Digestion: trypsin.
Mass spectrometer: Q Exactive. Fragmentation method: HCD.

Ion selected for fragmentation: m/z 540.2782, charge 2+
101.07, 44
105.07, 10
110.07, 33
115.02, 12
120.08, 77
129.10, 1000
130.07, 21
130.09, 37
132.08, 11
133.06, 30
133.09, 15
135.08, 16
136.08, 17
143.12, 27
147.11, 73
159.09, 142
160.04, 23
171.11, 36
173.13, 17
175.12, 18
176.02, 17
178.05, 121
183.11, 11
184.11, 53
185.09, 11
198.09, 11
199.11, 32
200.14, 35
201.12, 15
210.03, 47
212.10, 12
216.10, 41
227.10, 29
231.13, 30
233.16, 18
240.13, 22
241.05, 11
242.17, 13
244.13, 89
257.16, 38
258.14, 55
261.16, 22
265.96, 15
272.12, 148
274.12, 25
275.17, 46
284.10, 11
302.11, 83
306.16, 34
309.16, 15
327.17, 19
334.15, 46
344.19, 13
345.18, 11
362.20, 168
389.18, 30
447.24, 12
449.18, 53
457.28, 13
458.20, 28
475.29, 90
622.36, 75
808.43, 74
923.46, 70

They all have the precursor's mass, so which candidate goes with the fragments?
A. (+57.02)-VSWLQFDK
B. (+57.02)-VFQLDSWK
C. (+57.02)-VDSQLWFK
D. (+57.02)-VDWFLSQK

Answer: D

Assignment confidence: 0.90
Ion assignments: imm(Q) = 101.07, imm(F) = 120.08, a1+ = 129.10, y1-NH3+ = 130.09, y1+ = 147.11, imm(W) = 159.09, LS-CO internal = 173.13, LS-H2O internal = 183.11, SQ-H2O internal = 198.09, LS internal = 201.12, SQ internal = 216.10, FL-CO internal = 233.16, a2+ = 244.13, y2-H2O+ = 257.16, y2-NH3+ = 258.14, FL internal = 261.16, b2+ = 272.12, DW-CO internal = 274.12, y2+ = 275.17, DW internal = 302.11, WF-CO internal = 306.16, WF internal = 334.15, y3-H2O+ = 344.19, y3-NH3+ = 345.18, y3+ = 362.20, WFL internal = 447.24, DWF internal = 449.18, y4-H2O+ = 457.28, b3+ = 458.20, y4+ = 475.29, y5+ = 622.36, y6+ = 808.43, y7+ = 923.46